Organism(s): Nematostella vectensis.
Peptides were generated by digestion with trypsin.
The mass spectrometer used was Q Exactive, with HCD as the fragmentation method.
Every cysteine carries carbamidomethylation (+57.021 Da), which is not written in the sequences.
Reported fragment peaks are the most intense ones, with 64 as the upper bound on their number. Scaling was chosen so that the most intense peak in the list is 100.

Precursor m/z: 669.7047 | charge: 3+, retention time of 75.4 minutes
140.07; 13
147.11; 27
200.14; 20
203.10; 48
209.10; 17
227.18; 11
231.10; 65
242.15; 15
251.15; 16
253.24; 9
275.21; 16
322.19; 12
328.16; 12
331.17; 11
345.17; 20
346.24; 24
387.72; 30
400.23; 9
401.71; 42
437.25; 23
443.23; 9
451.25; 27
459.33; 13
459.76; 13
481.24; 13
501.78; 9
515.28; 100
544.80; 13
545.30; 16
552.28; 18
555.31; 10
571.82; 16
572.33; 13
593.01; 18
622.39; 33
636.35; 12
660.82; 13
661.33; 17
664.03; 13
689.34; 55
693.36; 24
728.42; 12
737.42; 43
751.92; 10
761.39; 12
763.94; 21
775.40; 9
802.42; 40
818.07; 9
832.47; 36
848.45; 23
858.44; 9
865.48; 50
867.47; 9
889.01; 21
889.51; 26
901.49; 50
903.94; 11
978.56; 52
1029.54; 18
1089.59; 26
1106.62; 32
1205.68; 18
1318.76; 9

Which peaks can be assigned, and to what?
mz,ion
147.11,y1
200.14,int. AK
203.10,a2
209.10,int. HA
231.10,b2
242.15,int. QL
251.15,int. IH
275.21,y2
322.19,int. IHA
345.17,b6^2
346.24,y3
401.71,b7^2
451.25,b8^2
459.33,y4
481.24,b4
515.28,b9^2
544.80,y9-H2O^2
545.30,y9-NH3^2
552.28,b5
555.31,y14^3
571.82,b10^2
593.01,y15^3
622.39,y5
664.03,p-NH3^3
689.34,b6
693.36,b12^2
728.42,y12^2
737.42,y6
763.94,y13^2
802.42,b7
832.47,y14^2
848.45,y7-NH3
858.44,b15-NH3^2
865.48,y7
889.01,y15^2
889.51,y15^2+i
901.49,b8
978.56,y8
1029.54,b9
1089.59,y9-NH3
1106.62,y9
1205.68,y10

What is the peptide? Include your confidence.
TEIHAHLVQLQDYLAKK
Estimated probability: 99%